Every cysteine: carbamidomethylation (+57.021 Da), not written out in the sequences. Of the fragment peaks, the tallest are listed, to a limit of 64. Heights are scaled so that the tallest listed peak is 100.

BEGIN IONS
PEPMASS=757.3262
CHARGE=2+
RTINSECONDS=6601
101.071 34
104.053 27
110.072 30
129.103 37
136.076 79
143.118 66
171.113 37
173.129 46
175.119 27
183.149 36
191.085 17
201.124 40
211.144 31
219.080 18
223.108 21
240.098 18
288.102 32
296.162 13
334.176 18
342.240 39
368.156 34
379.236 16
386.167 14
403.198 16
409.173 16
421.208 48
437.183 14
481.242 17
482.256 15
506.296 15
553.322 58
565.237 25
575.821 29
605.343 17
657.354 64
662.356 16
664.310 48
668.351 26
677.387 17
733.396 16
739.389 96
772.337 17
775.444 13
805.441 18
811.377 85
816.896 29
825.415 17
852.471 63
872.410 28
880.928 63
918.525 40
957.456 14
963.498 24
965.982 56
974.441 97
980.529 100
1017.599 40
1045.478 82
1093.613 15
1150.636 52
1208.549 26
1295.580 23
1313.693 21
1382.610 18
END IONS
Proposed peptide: MSSYAYFVQ(deam)TCR
Posterior probability: 0.60
Not ruled out: other (0.40)
Measured neutral mass: 1512.638 Da
Peak annotations:
104.053: M immonium
136.076: Y immonium
175.119: y1
191.085: a2
219.080: b2
288.102: b3-18
409.173: internal-SSYA
481.242: internal-AYFV
565.237: y4
664.310: y5
811.377: y6
974.441: y7
1045.478: y8
1208.549: y9
1295.580: y10
1382.610: y11

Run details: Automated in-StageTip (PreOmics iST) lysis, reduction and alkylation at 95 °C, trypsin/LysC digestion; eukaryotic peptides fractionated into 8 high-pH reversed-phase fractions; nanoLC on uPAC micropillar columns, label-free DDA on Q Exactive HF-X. Experimental condition: organism: Gallus gallus; fraction: high-pH fraction 7. Peptides were produced with trypsin as the protease. The method of fragmentation was HCD.